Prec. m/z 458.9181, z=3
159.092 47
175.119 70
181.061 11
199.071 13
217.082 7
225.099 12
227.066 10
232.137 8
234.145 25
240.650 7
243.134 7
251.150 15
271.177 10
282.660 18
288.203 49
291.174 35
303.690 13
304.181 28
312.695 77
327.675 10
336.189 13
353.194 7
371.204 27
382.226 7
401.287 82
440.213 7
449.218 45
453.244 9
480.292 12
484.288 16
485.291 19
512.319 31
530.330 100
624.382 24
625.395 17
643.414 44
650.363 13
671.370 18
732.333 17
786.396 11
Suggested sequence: KTLHTC(triox)LELLR
Conf.: highly likely
Mods: trioxidation on C6
Formula: C58H103N17O19S
Matched intensity: 52%
Backbone bonds with an ion: 7 of 10
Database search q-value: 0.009
Protein match: Double-strand break repair protein MRE11 (MRE11, P49959)
Observed mass: 1373.732 Da
Residues the ladder does not order: K1-H4
What each peak is:
* 175.119 = y1
* 232.137 = b4-NH3++
* 240.650 = b4++
* 243.134 = internal-LE
* 251.150 = internal-LH
* 271.177 = y2-NH3
* 282.660 = b5-NH3++
* 288.203 = y2
* 291.174 = b5++
* 401.287 = y3
* 453.244 = precursor-NH3+++
* 480.292 = b4
* 512.319 = y4-H2O
* 530.330 = y4
* 643.414 = y5
* 732.333 = b6

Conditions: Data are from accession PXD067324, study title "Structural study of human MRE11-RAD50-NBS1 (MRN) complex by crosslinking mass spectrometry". The sample material stems from Homo sapiens. Conditions of this sample: material: purified recombinant MRN complex with ATM and DNA; strain: Expi293F (expression host); treatment: BS3 crosslinking with 80 bp dsDNA, ATP and ATM; extract: in-gel trypsin digest. The protease here was trypsin. What were the spectra measured on? Orbitrap Exploris 480. The software merged each recognised isotope cluster into one peak at charge 1.